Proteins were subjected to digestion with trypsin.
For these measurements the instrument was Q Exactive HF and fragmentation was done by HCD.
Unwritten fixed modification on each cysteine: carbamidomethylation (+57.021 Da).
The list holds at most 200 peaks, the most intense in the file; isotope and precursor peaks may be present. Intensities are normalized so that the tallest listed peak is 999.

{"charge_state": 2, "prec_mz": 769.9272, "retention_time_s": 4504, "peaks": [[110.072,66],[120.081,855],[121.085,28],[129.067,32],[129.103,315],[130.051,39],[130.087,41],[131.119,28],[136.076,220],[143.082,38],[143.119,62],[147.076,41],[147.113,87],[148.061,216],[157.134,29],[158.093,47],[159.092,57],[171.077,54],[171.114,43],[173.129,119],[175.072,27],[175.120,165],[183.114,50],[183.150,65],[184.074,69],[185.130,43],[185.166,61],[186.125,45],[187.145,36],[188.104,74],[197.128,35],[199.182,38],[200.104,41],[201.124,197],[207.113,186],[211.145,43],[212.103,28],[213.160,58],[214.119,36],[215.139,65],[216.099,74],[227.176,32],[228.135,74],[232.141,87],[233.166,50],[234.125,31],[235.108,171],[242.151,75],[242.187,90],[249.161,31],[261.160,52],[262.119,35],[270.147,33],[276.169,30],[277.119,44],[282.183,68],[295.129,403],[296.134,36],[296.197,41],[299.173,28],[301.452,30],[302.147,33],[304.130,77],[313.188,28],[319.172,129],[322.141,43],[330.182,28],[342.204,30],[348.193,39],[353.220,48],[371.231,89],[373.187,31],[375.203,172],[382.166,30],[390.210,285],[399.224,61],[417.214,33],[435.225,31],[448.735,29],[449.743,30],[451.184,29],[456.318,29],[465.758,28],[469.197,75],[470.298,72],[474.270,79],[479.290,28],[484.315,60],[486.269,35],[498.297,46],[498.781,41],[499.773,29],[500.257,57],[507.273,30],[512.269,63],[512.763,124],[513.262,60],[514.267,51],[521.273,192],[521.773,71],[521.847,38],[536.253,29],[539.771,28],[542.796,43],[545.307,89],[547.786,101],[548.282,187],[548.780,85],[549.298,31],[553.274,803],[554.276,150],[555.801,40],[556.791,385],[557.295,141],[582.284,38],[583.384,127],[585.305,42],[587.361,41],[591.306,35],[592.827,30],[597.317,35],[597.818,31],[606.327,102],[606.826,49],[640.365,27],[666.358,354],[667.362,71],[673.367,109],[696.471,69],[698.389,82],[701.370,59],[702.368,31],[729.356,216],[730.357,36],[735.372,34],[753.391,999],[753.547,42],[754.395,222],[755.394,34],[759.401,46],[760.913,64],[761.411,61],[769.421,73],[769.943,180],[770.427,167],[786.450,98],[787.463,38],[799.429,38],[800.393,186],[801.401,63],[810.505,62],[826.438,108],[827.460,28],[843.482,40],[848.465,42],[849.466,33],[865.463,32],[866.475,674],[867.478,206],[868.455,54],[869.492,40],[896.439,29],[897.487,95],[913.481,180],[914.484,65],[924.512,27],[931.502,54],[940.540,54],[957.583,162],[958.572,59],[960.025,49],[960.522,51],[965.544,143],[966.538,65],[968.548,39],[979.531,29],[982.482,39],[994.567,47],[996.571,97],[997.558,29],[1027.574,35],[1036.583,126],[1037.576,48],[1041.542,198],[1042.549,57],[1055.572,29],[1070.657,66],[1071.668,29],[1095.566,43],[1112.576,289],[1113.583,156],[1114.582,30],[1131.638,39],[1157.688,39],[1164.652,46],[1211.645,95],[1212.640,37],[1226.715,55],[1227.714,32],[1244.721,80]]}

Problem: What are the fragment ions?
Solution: 148.061 -> y1+ +E, 295.129 -> y2+ +F, 382.166 -> y3+ +S, 469.197 -> y4+ +S, 582.284 -> y5+ +L, 729.356 -> y6+ +F, 242.187 -> b2+ +LK, 371.231 -> b3+ +E, 484.315 -> b4+ +I, 583.384 -> b5+ +V, 696.471 -> b6+ +L, 810.505 -> b7+ +N, 957.583 -> b8+ +F, 479.290 -> b8++, 1070.657 -> b9+ +L, 1157.688 -> b10+ +S, 1244.721 -> b11+ +S, 130.051 -> y1-H2O+, 277.119 -> y2-H2O+, 451.184 -> y4-H2O+, 353.220 -> b3-H2O+, 940.540 -> b8-NH3+, 470.298 -> b8-H2O++, 1226.715 -> b11-H2O+, 456.318 -> a4+, 760.913 -> precursor-H2O++, 304.130 -> int. SSF-H2O, 322.141 -> int. SSF, 330.182 -> int. FLS-H2O, 342.204 -> int. EIV, 348.193 -> int. FLS, 375.203 -> int. LNF, 435.225 -> int. FLSS, 474.270 -> int. VLNF, 120.081 -> F immonium, 121.085 -> F immonium isotope, 296.134 -> y2+ isotope, 730.357 -> y6+ isotope, 761.411 -> precursor-H2O++ isotope, 1071.668 -> b9+ isotope, 1227.714 -> b11-H2O+ isotope

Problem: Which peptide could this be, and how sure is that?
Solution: LKEIVLNFLSSFE
How sure: high

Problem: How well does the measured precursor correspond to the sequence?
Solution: From the calculated m/z, 769.9269, an error of +0.4 ppm follows.

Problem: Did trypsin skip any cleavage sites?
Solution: 1, C-terminal to K2.

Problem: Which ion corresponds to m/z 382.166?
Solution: Ion y3+ is the peak at m/z 382.166: the last 3 residues (SFE), charge 1+.